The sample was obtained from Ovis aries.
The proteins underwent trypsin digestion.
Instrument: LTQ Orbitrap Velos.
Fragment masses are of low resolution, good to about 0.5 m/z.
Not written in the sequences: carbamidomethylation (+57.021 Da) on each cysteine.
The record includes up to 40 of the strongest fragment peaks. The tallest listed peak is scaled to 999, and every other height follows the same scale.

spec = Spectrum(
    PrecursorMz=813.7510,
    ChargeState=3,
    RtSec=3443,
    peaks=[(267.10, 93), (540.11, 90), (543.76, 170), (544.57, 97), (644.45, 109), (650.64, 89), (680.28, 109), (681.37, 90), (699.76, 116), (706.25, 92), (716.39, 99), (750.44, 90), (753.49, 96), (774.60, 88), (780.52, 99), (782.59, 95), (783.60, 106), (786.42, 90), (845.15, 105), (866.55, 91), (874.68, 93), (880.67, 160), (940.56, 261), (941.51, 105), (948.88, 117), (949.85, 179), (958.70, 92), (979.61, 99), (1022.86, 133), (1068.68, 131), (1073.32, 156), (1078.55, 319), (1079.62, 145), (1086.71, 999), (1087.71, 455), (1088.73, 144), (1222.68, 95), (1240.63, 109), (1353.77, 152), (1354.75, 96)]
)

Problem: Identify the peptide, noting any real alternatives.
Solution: FFTFHADICTLPDTEKQIKK, 0.99

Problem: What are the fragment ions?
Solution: 267.10 a(2) | 644.45 y(5) | 680.28 b(5) | 774.60 b(13)-H2O++ | 783.60 b(13)++ | 845.15 y(14)++ | 866.55 b(7) | 874.68 y(7) | 880.67 y(15)++ | 948.88 y(16)++ | 979.61 b(8) | 1022.86 y(17)++ | 1068.68 y(9)-H2O | 1073.32 y(18)++ | 1086.71 y(9) | 1087.71 y(9) isotope | 1222.68 b(10)-H2O | 1240.63 b(10) | 1353.77 b(11) | 1354.75 b(11) isotope

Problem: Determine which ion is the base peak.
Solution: That's y(9) at m/z 1086.71, in other words the last 9 residues (PDTEKQIKK), charge 1+.

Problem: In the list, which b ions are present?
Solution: b5, b7, b8, b10, b11 and b13.

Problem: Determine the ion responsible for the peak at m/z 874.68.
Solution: The peak at m/z 874.68 comes from y(7), that is, the last 7 residues (TEKQIKK), charge 1+.

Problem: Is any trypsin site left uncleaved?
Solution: 2, C-terminal to K16 and K19.